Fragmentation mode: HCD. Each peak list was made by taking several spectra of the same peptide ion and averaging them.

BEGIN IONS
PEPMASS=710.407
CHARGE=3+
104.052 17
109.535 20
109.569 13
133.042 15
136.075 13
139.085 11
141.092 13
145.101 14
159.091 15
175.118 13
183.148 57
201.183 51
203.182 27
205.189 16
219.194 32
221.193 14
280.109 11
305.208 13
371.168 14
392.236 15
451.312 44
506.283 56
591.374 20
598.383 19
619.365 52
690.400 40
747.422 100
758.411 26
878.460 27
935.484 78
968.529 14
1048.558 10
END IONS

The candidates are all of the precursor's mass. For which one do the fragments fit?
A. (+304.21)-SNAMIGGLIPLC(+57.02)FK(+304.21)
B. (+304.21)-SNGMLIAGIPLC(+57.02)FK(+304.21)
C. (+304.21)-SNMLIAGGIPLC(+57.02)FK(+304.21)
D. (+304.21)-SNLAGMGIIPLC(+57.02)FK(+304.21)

(+304.21)-SNLAGMGIIPLC(+57.02)FK(+304.21), choice D.

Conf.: very high
Fragment matches: 104.052 = imm(M), 133.042 = imm(C(cam)), 305.208 = whole tag, 371.168 = PLC(+57.02) internal, 392.236 = b1, 451.312 = y1, 506.283 = b2, 591.374 = a3, 598.383 = y2, 619.365 = b3, 690.400 = b4, 747.422 = b5, 758.411 = y3, 878.460 = b6, 935.484 = b7, 968.529 = y5, 1048.558 = b8